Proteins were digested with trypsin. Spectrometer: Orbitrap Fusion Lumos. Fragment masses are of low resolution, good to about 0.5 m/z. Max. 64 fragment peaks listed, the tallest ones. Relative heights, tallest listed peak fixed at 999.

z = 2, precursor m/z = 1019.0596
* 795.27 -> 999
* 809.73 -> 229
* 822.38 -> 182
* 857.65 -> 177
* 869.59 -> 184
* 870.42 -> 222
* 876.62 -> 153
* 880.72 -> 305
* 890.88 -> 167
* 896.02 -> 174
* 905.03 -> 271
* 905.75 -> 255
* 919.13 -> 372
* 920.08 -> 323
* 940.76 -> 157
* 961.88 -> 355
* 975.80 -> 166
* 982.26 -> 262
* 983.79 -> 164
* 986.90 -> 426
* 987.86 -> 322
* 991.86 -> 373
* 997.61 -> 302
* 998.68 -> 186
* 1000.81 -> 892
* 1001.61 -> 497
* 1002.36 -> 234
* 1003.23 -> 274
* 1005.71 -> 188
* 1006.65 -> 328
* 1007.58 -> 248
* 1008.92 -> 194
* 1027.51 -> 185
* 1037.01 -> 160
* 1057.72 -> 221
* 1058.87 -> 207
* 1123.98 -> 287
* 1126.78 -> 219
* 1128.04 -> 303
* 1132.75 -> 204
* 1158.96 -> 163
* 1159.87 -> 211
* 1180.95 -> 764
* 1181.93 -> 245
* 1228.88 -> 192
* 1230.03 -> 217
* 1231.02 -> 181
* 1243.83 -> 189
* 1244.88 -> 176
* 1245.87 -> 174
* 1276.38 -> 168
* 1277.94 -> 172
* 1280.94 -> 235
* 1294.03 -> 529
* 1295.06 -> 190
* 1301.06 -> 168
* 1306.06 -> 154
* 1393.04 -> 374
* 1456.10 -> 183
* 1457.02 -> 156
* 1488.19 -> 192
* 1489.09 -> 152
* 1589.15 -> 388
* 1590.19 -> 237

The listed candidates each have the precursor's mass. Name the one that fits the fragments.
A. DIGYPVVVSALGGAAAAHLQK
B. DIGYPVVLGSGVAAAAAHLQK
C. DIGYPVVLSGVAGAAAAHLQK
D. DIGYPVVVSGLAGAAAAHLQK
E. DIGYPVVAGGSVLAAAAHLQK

Which one? B, DIGYPVVLGSGVAAAAAHLQK.

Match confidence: near certain, 99%
Identified fragments:
y17(2+)	795.27
y8	809.73
b8	857.65
y9	880.72
y20(2+)	961.88
b10-H2O	983.79
y12	1123.98
y13	1180.95
y13 iso1	1181.93
b13	1228.88
y14	1294.03
y14 iso1	1295.06
y15	1393.04
y17	1589.15
y17 iso1	1590.19